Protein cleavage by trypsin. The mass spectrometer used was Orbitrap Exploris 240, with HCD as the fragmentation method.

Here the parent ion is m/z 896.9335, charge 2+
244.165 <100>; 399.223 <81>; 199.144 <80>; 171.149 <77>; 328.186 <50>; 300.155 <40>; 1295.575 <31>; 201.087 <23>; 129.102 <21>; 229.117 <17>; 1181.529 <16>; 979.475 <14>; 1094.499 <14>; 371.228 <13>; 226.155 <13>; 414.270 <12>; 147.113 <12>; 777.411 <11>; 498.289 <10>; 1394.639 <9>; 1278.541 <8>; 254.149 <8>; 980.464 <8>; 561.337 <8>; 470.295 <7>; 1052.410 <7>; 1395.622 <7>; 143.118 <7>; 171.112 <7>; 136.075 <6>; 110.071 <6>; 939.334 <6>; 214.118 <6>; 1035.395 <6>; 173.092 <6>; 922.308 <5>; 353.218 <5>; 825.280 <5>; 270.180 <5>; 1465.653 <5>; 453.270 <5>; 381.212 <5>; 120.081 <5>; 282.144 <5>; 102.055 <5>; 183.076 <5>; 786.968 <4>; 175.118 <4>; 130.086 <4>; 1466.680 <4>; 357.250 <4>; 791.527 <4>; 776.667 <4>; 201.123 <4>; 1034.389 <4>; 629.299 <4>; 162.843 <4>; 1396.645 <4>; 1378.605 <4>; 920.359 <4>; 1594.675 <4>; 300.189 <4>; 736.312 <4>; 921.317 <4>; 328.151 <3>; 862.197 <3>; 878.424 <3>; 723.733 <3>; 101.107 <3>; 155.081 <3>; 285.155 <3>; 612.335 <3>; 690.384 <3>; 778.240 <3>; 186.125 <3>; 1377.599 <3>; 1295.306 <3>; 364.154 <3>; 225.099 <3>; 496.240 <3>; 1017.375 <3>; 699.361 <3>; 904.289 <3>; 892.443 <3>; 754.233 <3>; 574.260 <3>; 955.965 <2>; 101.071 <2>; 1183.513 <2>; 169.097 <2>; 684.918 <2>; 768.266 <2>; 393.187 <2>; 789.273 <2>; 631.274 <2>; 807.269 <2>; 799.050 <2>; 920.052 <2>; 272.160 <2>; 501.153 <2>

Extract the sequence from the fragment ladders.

The uncharged mass of the precursor at m/z 896.9335 (2+) is 1791.852 Da.

The y series is read from the C-terminus and starts from water plus a proton (19.018):
y1 147.113: +128.095 = K
y2 244.165: +97.052 = P
y3 357.250: +113.085 = L/I
y4 414.270: +57.020 = G
y5 561.337: +147.067 = F
y6 690.384: +129.047 = E
y7 777.411: +87.027 = S
y8 892.443: +115.032 = D
y9 979.475: +87.032 = S
y10 1094.499: +115.024 = D
y11 1181.529: +87.030 = S
y12 1295.575: +114.046 = N
y13 1394.639: +99.064 = V
From the last y ion up to MH+: 398.22 = residues left unassigned

Stepping through the b ions from the N-terminus, beginning from a proton (1.007):
b2 199.144: +198.137 = a gap consistent with V + V
b3 328.186: +129.042 = E
b4 399.223: +71.037 = A
b5 498.289: +99.066 = V
b6 612.335: +114.046 = N
b7 699.361: +87.026 = S

What the steps support is <198.137>EAVNSDSDSEFGLPK; they leave the rest open. Each L may be isoleucine.

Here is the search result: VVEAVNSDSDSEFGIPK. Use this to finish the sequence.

198.137 Da is VV, whose residues add up to 198.137.
Whole peptide: calculated 1791.853 Da, measured 1791.852.

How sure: very strong
Fragment assignments: 101.107 = K immonium, 102.055 = E immonium, 120.081 = F immonium, 129.102 = y1-H2O, 130.086 = y1-NH3, 143.118 = AV-CO internal, 147.113 = y1, 171.112 = AV internal, 171.149 = a2, 173.092 = EA-CO internal, 183.076 = EA-H2O internal, 186.125 = VN-CO internal, 199.144 = b2, 201.087 = EA internal, 201.123 = VE-CO internal, 214.118 = VN internal, 226.155 = y2-H2O, 229.117 = VE internal, 244.165 = y2, 282.144 = VEA-H2O internal, 285.155 = AVN internal, 300.155 = VEA internal, 300.189 = a3, 328.186 = b3, 357.250 = y3, 371.228 = a4, 381.212 = b4-H2O, 399.223 = b4, 414.270 = y4, 470.295 = a5, 498.289 = b5, 561.337 = y5, 612.335 = b6, 690.384 = y6, 699.361 = b7, 777.411 = y7, 892.443 = y8, 979.475 = y9, 1094.499 = y10, 1181.529 = y11, 1278.541 = y12-NH3, 1295.575 = y12, 1377.599 = y13-NH3, 1378.605 = y13-NH3 isotope, 1394.639 = y13